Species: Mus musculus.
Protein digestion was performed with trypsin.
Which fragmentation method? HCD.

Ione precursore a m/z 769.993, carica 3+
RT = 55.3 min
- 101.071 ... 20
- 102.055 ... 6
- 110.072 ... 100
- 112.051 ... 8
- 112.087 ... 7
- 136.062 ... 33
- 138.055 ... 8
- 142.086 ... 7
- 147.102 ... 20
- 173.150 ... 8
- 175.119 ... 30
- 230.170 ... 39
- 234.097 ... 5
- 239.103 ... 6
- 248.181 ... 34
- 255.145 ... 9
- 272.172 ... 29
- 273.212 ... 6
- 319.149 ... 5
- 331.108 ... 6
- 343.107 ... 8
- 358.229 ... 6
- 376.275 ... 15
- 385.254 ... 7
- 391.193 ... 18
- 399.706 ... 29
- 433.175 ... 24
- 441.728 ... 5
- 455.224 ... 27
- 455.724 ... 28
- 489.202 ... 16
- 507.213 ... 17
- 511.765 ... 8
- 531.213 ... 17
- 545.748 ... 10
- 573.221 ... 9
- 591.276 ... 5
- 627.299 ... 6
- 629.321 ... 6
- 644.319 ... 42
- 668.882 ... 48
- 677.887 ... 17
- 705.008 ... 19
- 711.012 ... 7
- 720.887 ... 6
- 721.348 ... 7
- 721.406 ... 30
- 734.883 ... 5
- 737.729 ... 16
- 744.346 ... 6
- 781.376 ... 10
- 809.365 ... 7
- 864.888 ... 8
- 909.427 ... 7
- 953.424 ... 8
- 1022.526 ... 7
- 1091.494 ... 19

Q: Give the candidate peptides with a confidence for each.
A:
1) (+229.16)-QGGGDHQIHS(+79.97)AS(+79.97)DDEIPR, probability 99%

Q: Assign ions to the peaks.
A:
101.071  imm Q
102.055  imm E
110.072  imm H
112.087  imm R-NH3
175.119  y1
230.170  intact tag
255.145  y2-NH3
272.172  y2
358.229  b1
385.254  y3
391.193  b6++
455.224  b7++
455.724  b7++ iso1
511.765  b8++
627.299  b5-NH3
629.321  y5
644.319  b5
744.346  y6
781.376  b6
909.427  b7
1022.526  b8

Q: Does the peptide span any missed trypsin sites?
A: Missed cleavages: none.

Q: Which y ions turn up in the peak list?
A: y1, y2, y3, y5 and y6.

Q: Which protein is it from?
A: BTB/POZ domain-containing protein 8 (Btbd8, D3YUB6), residues 1286 to 1303 (other genes whose proteins hold it: 1).